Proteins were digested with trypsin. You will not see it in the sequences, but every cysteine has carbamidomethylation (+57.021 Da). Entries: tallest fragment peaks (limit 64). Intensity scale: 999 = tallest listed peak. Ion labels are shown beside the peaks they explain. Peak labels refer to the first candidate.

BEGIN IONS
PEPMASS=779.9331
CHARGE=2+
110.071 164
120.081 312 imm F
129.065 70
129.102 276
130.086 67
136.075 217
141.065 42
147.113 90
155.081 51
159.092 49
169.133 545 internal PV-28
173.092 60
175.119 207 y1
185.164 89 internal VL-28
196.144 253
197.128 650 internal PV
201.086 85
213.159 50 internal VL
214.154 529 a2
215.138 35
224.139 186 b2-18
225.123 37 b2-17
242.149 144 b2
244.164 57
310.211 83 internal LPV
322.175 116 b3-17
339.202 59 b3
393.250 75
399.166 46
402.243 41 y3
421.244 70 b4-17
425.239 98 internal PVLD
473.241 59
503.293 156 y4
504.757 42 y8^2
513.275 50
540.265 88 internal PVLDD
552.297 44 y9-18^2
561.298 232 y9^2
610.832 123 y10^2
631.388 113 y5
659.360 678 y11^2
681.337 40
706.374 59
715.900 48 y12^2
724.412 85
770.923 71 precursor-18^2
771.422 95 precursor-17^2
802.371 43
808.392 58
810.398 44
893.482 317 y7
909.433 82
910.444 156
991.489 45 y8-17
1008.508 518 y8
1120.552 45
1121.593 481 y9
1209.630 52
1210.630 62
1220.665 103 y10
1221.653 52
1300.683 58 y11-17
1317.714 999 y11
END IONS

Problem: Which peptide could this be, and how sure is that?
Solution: QLPVLDDFKTQVR
ID confidence: very high, 99%

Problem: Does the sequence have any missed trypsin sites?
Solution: No cut occurred after K9, so the count is 1.

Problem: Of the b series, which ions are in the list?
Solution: b2 and b3.

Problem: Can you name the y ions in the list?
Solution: y1, y3, y4, y5, y7, y8, y9, y10, y11 and y12.

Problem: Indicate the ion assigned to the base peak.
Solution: The peak at m/z 1317.714 comes from y11, that is, the last 11 residues (PVLDDFKTQVR), charge 1+.